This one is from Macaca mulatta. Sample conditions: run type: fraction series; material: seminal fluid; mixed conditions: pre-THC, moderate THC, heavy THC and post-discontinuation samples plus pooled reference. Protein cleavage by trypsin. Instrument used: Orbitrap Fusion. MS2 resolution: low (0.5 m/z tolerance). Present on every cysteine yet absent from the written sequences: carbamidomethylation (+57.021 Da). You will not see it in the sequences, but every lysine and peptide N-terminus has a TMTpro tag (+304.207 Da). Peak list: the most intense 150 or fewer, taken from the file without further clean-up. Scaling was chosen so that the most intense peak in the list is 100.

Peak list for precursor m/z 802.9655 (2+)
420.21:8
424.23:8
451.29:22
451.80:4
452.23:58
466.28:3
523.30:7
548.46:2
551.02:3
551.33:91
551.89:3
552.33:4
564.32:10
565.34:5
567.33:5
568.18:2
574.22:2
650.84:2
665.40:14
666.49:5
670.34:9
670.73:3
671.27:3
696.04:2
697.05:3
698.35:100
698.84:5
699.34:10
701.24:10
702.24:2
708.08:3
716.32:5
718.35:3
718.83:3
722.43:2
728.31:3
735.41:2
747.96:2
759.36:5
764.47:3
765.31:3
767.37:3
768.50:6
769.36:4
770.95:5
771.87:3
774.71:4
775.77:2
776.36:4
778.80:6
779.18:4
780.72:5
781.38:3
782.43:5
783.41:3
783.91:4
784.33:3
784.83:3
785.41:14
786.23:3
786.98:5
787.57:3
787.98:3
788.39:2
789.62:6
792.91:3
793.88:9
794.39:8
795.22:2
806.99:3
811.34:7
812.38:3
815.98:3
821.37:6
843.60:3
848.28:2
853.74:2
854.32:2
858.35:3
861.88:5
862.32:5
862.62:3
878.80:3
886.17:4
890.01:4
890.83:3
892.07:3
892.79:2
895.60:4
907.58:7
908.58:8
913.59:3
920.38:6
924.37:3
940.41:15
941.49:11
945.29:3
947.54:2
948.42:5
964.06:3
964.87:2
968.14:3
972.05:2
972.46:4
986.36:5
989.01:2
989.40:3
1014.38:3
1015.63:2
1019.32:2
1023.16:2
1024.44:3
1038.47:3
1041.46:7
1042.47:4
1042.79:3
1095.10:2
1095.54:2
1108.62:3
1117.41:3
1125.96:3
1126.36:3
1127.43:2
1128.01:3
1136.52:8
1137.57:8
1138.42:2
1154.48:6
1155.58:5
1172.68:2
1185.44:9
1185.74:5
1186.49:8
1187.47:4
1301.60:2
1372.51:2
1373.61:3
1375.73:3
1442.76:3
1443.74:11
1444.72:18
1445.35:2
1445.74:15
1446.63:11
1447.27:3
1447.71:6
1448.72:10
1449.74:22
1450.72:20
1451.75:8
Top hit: DFMLETIK
How sure: 99%
Elemental formula: C61[13C]14H123N11[15N]4O20S; Calculated mass: 1603.9141 Da; Explained intensity: 28%; Bond coverage: 7 of 7; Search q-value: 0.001; Observed mass: 1603.916 Da; Order taken from the database: none
Matched peaks: 420.21: b1 | 451.29: y1 | 564.32: y2 | 565.34: y2 M+1 | 567.33: b2 | 568.18: b2 M+1 | 665.40: y3 | 666.49: y3 M+1 | 670.34: a3 | 698.35: b3 | 793.88: prec-H2O^2 | 794.39: y4 | 795.22: y4 M+1 | 811.34: b4 | 812.38: b4 M+1 | 907.58: y5 | 940.41: b5 | 941.49: b5 M+1 | 1041.46: b6 | 1042.47: b6 M+1 | 1136.52: b7-H2O | 1154.48: b7 | 1155.58: b7 M+1